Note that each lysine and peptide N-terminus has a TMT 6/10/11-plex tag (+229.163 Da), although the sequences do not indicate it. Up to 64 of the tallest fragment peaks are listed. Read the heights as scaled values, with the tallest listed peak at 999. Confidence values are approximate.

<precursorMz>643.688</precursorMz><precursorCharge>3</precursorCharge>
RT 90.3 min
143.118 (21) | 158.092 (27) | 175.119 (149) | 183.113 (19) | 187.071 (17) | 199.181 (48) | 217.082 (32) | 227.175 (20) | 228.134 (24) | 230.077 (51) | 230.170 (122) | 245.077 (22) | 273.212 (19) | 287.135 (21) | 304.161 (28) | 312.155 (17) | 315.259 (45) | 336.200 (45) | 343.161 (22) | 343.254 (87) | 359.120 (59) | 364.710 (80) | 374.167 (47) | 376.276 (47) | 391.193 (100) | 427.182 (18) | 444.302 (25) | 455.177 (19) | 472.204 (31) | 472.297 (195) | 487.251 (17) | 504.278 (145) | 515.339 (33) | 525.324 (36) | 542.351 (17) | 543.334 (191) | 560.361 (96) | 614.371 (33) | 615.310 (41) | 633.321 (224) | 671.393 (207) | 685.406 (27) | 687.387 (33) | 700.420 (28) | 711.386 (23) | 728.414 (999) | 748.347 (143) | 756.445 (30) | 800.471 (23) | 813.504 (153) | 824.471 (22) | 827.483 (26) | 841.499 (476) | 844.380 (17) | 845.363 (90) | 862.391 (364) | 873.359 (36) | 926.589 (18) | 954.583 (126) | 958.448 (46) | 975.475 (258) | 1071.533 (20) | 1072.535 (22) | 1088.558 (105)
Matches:
1. IEAQGLLLNDELSER, probability 99%
Molecular formula: C80[13C]4H142N21[15N]O29
Calculated mass: 1928.0418 Da
Bonds covered: 14 of 14
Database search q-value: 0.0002
Fragment matches: 158.092 -> y1-NH3 | 175.119 -> y1 | 199.181 -> int. LL-CO | 217.082 -> int. SE | 227.175 -> int. LL | 228.134 -> int. LN | 230.077 -> int. ND | 230.170 -> tag ion | 245.077 -> int. DE | 287.135 -> y2-NH3 | 304.161 -> y2 | 315.259 -> a1 | 343.161 -> int. LND | 343.254 -> b1 | 359.120 -> int. NDE | 374.167 -> y3-NH3 | 391.193 -> y3 | 444.302 -> a2 | 472.204 -> int. LNDE | 472.297 -> b2 | 487.251 -> y4-NH3 | 504.278 -> y4 | 515.339 -> a3 | 525.324 -> b3-H2O | 543.334 -> b3 | 615.310 -> y5-H2O | 633.321 -> y5 | 671.393 -> b4 | 700.420 -> a5 | 711.386 -> b5-NH3 | 728.414 -> b5 | 748.347 -> y6 | 813.504 -> a6 | 824.471 -> b6-NH3 | 841.499 -> b6 | 844.380 -> y7-H2O | 845.363 -> y7-NH3 | 862.391 -> y7 | 926.589 -> a7 | 954.583 -> b7 | 958.448 -> y8-NH3 | 975.475 -> y8 | 1071.533 -> y9-NH3 | 1072.535 -> y9-NH3 iso1 | 1088.558 -> y9

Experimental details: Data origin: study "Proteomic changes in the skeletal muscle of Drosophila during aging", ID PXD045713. The sample analysed here came from Drosophila melanogaster. Conditions of this sample: run type: fraction series; strain: w1118; material: thorax (skeletal muscle), male; mixed conditions: age 1 week and 8 weeks; fraction: 12. The digest was prepared with trypsin. Fragment spectra were generated by HCD and measured on Orbitrap Fusion.